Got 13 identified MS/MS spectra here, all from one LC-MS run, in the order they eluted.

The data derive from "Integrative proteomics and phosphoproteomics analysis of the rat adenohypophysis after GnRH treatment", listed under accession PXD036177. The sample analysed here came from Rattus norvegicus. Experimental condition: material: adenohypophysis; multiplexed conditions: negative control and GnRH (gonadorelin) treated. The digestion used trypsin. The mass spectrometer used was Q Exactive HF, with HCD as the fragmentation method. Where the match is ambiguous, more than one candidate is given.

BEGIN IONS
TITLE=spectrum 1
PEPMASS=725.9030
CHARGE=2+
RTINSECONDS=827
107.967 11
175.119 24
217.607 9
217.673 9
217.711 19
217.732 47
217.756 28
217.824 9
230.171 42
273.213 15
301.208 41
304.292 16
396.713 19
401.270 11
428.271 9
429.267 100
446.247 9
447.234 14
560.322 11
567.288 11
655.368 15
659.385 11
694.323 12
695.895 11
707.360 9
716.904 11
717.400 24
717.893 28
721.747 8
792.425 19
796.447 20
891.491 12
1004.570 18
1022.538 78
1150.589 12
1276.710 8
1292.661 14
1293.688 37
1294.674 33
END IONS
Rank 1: (tmt)-AQPEHVISQGR
Chance of being right: 0.99
Mods: a TMT 6/10/11-plex tag on the N-terminus | Elemental formula: C59[13C]4H104N19[15N]O19 | Precursor mass error: +1.6 ppm | Bonds covered: 7 of 10 | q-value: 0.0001 | Organism: Rattus norvegicus
Peak assignments: y1 (175.12); cleaved tag (230.17); a1 (273.21); b1 (301.21); b5(2+) (396.71); a2 (401.27); b2 (429.27); b6(2+) (446.25); y4 (447.23); y5 (560.32); y10-17(2+) (567.29); b4 (655.37); y6 (659.39); precursor-18(2+) (716.90); precursor-17(2+) (717.40); b5 (792.43); y7 (796.45); b6 (891.49); b7 (1004.57); y9 (1022.54); y10 (1150.59)

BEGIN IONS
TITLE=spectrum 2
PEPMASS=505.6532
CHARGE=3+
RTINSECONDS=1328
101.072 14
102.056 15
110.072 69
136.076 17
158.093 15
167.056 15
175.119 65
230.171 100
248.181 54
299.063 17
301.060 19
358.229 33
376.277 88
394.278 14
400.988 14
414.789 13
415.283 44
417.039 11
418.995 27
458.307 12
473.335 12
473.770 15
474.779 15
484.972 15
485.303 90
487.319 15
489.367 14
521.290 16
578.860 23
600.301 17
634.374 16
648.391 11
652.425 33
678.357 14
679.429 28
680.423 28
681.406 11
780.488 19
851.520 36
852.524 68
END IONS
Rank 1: (tmt)-K(tmt)LQAQEIAR
Chance of being right: 0.90
Mods: a TMT 6/10/11-plex tag on the N-terminus and a TMT 6/10/11-plex tag on K1 | Elemental formula: C61[13C]8H121N17[15N]2O18 | Precursor mass error: +2.1 ppm | Bonds covered: 3 of 8 | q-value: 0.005 | Organism: Rattus norvegicus
Peak assignments: imm Q (101.07); imm E (102.06); y1-17 (158.09); y1 (175.12); cleaved tag (230.17); b3(2+) (414.79); b6(2+) (578.86)

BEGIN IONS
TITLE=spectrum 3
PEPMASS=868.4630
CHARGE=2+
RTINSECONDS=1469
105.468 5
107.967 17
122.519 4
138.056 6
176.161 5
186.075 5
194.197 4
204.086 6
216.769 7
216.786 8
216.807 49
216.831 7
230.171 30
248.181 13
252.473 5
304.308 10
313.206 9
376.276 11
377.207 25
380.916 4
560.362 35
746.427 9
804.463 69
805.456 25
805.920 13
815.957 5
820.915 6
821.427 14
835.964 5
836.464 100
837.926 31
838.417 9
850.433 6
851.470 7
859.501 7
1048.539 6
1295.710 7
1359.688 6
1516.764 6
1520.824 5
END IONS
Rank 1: (tmt)-M(ox)PM(ox)NAALGEPSK(tmt)
Chance of being right: 0.90
Mods: a TMT 6/10/11-plex tag on the N-terminus, oxidation on M1, oxidation on M3 and a TMT 6/10/11-plex tag on K12 | Elemental formula: C68[13C]8H128N16[15N]2O23S2 | Precursor mass error: +3.7 ppm | Bonds covered: 5 of 11 | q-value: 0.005
Peak assignments: cleaved tag (230.17); y1 (376.28); b1 (377.21); y3 (560.36); y5 (746.43); precursor-64(2+) (836.46); y6 (859.50); y11-64 (1295.71)

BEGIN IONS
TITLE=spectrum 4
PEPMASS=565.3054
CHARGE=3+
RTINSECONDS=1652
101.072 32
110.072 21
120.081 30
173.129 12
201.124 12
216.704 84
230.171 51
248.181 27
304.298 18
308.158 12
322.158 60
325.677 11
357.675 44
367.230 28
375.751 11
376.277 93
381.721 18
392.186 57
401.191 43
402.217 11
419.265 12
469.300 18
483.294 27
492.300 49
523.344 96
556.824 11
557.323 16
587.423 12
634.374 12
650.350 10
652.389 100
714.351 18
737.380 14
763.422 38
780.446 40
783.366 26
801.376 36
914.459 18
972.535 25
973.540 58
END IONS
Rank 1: (tmt)-HM(ox)EASLQEFK(tmt)
Chance of being right: 0.99
Mods: a TMT 6/10/11-plex tag on the N-terminus, oxidation on M2 and a TMT 6/10/11-plex tag on K10 | Elemental formula: C69[13C]8H122N16[15N]2O22S | Precursor mass error: +1.9 ppm | Bonds covered: 8 of 9 | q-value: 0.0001 | Organism: Rattus norvegicus
Peak assignments: imm Q (101.07); imm H (110.07); imm F (120.08); internal SL-28 (173.13); internal SL (201.12); cleaved tag (230.17); b3(2+) (322.16); b4(2+) (357.68); b1 (367.23); y1 (376.28); y4-18(2+) (381.72); b5-18(2+) (392.19); b5(2+) (401.19); y2 (523.34); y3-18 (634.37); b4-64 (650.35); y3 (652.39); b4 (714.35); b5-64 (737.38); y4-17 (763.42); y4 (780.45); b5-18 (783.37); b5 (801.38); b6 (914.46)

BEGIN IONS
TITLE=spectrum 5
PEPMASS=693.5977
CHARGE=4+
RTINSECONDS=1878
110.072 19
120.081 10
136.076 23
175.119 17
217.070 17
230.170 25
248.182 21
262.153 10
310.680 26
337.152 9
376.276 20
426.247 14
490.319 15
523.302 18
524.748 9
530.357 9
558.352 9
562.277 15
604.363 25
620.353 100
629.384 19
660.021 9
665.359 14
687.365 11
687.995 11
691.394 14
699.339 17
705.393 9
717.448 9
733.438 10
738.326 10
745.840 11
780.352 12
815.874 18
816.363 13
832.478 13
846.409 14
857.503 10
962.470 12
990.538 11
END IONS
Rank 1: (tmt)-HAASYSSDAENQSAYAGVIPPPPGR
Chance of being right: 0.90
Mods: a TMT 6/10/11-plex tag on the N-terminus | Elemental formula: C118[13C]4H184N33[15N]O40 | Precursor mass error: +3.7 ppm | Bonds covered: 7 of 24 | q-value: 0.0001
Peak assignments: imm H (110.07); imm Y (136.08); y1 (175.12); cleaved tag (230.17); y5(2+) (262.15); y6(2+) (310.68); y4 (426.25); y5 (523.30); b8(2+) (524.75); y6 (620.35); y7 (733.44); b12(2+) (745.84); b13-18(2+) (780.35); b14-18(2+) (815.87); b14-17(2+) (816.36)

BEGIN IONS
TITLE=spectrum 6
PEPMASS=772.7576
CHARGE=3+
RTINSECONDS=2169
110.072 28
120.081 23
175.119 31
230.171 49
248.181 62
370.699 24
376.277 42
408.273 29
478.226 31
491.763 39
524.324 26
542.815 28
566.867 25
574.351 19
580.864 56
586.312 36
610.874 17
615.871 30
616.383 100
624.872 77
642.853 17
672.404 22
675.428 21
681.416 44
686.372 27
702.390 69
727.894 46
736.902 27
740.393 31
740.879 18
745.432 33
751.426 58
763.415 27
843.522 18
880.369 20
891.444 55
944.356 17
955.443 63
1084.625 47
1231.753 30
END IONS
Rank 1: (tmt)-IK(tmt)DFANTIPGHGGIM(ox)DR
Chance of being right: 0.90
Mods: a TMT 6/10/11-plex tag on the N-terminus, a TMT 6/10/11-plex tag on K2 and oxidation on M15 | Elemental formula: C96[13C]8H168N26[15N]2O29S | Precursor mass error: +2.1 ppm | Bonds covered: 5 of 16 | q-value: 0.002
Peak assignments: imm H (110.07); imm F (120.08); y1 (175.12); cleaved tag (230.17); b3(2+) (408.27); y9(2+) (478.23); b6(2+) (574.35); b7-18(2+) (615.87); b7(2+) (624.87); b8-18(2+) (672.40); b8(2+) (681.42); precursor-64(3+) (751.43); y9-64 (891.44); y9 (955.44)

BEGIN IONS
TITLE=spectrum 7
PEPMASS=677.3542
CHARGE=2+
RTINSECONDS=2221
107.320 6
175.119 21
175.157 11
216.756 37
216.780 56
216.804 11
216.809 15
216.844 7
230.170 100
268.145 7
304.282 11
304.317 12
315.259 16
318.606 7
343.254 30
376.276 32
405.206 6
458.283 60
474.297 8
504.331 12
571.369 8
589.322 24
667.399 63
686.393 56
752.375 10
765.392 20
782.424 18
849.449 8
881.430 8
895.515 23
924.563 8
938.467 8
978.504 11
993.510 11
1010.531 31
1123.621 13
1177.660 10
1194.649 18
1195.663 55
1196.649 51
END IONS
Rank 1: (tmt)-MLDYEGLQR
Chance of being right: 0.90
Mods: a TMT 6/10/11-plex tag on the N-terminus | Elemental formula: C56[13C]4H97N14[15N]O18S | Precursor mass error: -1.7 ppm | Bonds covered: 5 of 8 | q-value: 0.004 | Organism: Rattus norvegicus
Peak assignments: y1 (175.12); cleaved tag (230.17); b2 (474.30); b3 (589.32); y6 (765.39); b5 (881.43); y8 (993.51)
Another precursor seems to contribute: (tmt)-IDIDYQK(tmt) (2+, m/z 676.90): y1 (376.28); b2 (458.28); b3 (571.37); y3 (667.40); b4 (686.39); y4 (782.42); y5 (895.52)

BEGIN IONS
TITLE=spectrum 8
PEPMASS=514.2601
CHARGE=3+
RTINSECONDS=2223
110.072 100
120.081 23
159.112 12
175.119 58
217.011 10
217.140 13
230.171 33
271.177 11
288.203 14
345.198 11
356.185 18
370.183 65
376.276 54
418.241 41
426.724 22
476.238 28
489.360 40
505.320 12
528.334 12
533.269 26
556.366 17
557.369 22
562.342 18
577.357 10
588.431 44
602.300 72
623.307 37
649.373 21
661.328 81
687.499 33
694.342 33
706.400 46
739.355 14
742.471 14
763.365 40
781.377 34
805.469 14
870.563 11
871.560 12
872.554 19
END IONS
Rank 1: (tmt)-DMFASVGADGSVR
Chance of being right: 0.99
Mods: a TMT 6/10/11-plex tag on the N-terminus | Elemental formula: C62[13C]4H106N17[15N]O22S | Precursor mass error: +2.0 ppm | Bonds covered: 9 of 12 | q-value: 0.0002 | Organism: Rattus norvegicus
Peak assignments: imm F (120.08); y1 (175.12); cleaved tag (230.17); b1 (345.20); y4 (418.24); b2 (476.24); y5 (533.27); b3 (623.31); y7 (661.33); b4 (694.34); b5-18 (763.37); b5 (781.38)
Another precursor seems to contribute: (tmt)-DDAAHLVVLK(tmt) (3+, m/z 513.65): y1 (376.28); y2 (489.36); y3 (588.43); b4 (602.30); y4 (687.50); b5 (739.36)

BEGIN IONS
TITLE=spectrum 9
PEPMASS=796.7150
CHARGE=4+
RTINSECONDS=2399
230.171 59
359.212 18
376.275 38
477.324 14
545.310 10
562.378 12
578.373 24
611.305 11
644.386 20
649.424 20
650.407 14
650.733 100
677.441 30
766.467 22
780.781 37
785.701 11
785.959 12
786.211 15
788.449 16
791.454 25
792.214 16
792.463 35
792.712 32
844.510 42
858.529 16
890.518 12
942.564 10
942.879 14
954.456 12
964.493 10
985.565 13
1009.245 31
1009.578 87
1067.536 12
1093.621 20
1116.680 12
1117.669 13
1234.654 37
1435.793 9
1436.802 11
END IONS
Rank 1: (tmt)-ESVVFVQTDK(tmt)PMYK(tmt)PGQSVK(tmt)
Chance of being right: 0.90
Mods: a TMT 6/10/11-plex tag on the N-terminus, a TMT 6/10/11-plex tag on K10, a TMT 6/10/11-plex tag on K14 and a TMT 6/10/11-plex tag on K20 | Elemental formula: C134[13C]16H243N29[15N]4O39S | Precursor mass error: +3.9 ppm | Bonds covered: 9 of 19 | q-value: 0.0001
Peak assignments: cleaved tag (230.17); b1 (359.21); y1 (376.28); b3 (545.31); y3 (562.38); b4 (644.39); y11(3+) (650.73); b14(3+) (780.78); y10-17(2+) (788.45); b5 (791.45); precursor-18(4+) (792.21); precursor-17(4+) (792.46); precursor-17(4+) 13C (792.71); y6 (844.51); b6 (890.52); b9 (1234.65)

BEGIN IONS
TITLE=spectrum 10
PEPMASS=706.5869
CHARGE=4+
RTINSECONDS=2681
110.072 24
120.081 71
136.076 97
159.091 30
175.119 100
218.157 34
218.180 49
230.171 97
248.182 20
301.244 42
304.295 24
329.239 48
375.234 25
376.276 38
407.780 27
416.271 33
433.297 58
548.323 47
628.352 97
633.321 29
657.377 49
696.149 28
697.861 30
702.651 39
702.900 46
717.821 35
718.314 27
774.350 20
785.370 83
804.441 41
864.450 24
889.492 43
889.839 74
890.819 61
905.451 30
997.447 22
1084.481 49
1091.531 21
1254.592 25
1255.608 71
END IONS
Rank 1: (tmt)-QIGEFYGATEC(cam)NC(cam)SIANMDGK(tmt)
Chance of being right: 0.90
Mods: a TMT 6/10/11-plex tag on the N-terminus, carbamidomethylation on C11, carbamidomethylation on C13 and a TMT 6/10/11-plex tag on K21 | Elemental formula: C113[13C]8H189N29[15N]2O40S3 | Precursor mass error: +3.7 ppm | Bonds covered: 6 of 20 | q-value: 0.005 | Organism: Rattus norvegicus
Peak assignments: imm F (120.08); imm Y (136.08); cleaved tag (230.17); y1 (376.28); y2-17 (416.27); y2 (433.30); y3 (548.32); b4 (657.38); b5 (804.44); y6 (864.45)

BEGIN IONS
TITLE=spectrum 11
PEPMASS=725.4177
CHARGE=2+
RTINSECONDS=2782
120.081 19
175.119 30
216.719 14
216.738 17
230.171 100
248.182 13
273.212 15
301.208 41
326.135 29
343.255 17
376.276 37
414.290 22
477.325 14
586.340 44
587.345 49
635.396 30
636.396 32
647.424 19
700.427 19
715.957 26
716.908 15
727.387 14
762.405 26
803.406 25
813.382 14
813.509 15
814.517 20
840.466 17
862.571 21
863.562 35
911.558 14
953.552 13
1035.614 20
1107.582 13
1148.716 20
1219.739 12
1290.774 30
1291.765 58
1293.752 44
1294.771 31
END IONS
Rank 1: (tmt)-LSSGNDFVLLR
Chance of being right: 0.90
Mods: a TMT 6/10/11-plex tag on the N-terminus | Elemental formula: C62[13C]4H109N16[15N]O19 | Precursor mass error: +1.3 ppm | Bonds covered: 3 of 10 | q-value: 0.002
Peak assignments: imm F (120.08); y1 (175.12); cleaved tag (230.17); b1 (343.26); y5 (647.42); precursor-17(2+) (716.91); b6 (803.41); y10 (1107.58)

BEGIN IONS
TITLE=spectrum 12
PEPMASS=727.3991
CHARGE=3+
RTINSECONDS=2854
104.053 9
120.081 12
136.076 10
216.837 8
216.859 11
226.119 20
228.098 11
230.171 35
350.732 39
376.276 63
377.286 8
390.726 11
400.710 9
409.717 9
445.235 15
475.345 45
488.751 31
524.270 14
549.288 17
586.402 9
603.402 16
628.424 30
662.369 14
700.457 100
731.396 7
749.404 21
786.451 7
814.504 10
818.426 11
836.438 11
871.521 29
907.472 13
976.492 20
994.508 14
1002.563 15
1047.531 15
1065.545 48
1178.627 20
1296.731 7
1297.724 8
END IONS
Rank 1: (tmt)-FGDLSSASAIMGNPQVK(tmt)
Chance of being right: 0.99
Mods: a TMT 6/10/11-plex tag on the N-terminus and a TMT 6/10/11-plex tag on K17 | Elemental formula: C90[13C]8H160N22[15N]2O29S | Precursor mass error: +1.9 ppm | Bonds covered: 14 of 16 | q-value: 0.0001 | Organism: Rattus norvegicus
Peak assignments: imm M (104.05); imm F (120.08); internal PQ (226.12); cleaved tag (230.17); y4(2+) (350.73); y1 (376.28); y2 (475.35); b3 (549.29); y3 (603.40); b4 (662.37); y4 (700.46); b5-18 (731.40); b5 (749.40); y5 (814.50); b6-18 (818.43); b6 (836.44); y6 (871.52); b7 (907.47); b8-18 (976.49); b8 (994.51); y7 (1002.56); b9-18 (1047.53); b9 (1065.55); b10 (1178.63)

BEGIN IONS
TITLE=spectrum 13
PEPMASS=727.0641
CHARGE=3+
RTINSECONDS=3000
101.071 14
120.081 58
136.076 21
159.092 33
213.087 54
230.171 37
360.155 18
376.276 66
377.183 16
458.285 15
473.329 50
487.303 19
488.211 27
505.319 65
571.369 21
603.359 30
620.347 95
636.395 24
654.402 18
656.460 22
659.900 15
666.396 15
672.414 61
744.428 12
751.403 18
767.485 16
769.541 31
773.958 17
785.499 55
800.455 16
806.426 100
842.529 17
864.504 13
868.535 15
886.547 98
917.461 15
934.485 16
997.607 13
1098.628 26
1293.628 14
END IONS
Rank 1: (tmt)-VELTITPDFQWDEK(tmt)
Chance of being right: 0.99
Mods: a TMT 6/10/11-plex tag on the N-terminus and a TMT 6/10/11-plex tag on K14 | Elemental formula: C95[13C]8H157N19[15N]2O30 | Precursor mass error: +4.1 ppm | Bonds covered: 11 of 13 | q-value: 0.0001
Peak assignments: imm Q (101.07); imm F (120.08); imm W (159.09); internal PD (213.09); cleaved tag (230.17); internal PDF (360.16); y1 (376.28); b2 (458.29); internal PDFQ (488.21); y2 (505.32); b3 (571.37); y3 (620.35); b4-18 (654.40); b4 (672.41); b5-18 (767.49); b5 (785.50); y4 (806.43); b6-18 (868.54); b6 (886.55); y5-17 (917.46); y5 (934.49); b8 (1098.63); y8 (1293.63)